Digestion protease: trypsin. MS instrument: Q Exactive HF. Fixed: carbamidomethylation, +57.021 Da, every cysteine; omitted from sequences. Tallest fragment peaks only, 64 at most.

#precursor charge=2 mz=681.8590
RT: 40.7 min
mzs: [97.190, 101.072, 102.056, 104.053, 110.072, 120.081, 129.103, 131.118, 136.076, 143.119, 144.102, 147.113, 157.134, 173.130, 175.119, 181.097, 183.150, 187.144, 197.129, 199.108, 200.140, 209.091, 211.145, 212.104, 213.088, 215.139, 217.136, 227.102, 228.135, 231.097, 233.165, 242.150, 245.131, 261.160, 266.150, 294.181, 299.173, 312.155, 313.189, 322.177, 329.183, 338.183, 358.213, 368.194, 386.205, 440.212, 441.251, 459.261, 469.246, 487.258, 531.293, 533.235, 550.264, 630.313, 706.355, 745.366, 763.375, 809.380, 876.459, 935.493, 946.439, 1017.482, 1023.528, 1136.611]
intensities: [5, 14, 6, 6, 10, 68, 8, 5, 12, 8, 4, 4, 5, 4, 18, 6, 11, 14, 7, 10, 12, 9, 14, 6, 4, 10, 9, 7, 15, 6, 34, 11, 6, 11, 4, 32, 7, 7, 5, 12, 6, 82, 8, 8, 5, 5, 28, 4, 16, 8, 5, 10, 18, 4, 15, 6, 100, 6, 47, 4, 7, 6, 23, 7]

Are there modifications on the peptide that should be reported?
No reportable modification.

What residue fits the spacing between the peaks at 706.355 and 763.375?
With a residue mass of 57.021, glycine (G) matches the gap of 57.020.

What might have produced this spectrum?
EPLFIGGVPDYR
Est. probability: 99%

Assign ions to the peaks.
102.056,a1
120.081,immonium F
136.076,immonium Y
175.119,y1
183.150,int. PL-CO
197.129,int. VP
199.108,a2
209.091,b2-H2O
211.145,int. PL
213.088,int. PD
227.102,b2
228.135,int. IGG
233.165,int. LF-CO
261.160,int. LF
312.155,int. VPD
322.177,b3-H2O
338.183,y2
358.213,int. PLF
459.261,a4
469.246,b4-H2O
487.258,b4
533.235,y4-NH3
550.264,y4
706.355,y6
745.366,y7-H2O
763.375,y7
876.459,y8
1023.528,y9
1136.611,y10